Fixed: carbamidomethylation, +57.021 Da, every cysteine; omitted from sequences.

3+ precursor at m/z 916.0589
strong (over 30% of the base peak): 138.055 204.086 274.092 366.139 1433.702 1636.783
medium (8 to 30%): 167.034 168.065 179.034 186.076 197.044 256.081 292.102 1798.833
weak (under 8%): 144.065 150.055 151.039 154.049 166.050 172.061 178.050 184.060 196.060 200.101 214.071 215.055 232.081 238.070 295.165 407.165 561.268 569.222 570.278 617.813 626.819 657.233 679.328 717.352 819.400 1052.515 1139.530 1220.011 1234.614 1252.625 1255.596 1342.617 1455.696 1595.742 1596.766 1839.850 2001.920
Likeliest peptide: unidentified
Precursor neutral mass: 2745.155 Da

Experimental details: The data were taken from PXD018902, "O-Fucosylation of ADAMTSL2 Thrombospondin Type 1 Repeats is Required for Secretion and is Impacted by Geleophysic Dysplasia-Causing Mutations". Organism of origin: Mus musculus. Sample conditions: strain: HEK293T (expression host); material: purified recombinant ADAMTSL2-Myc-6xHis protein. Protein digestion was performed with chymotrypsin. Acquired on Q Exactive with HCD.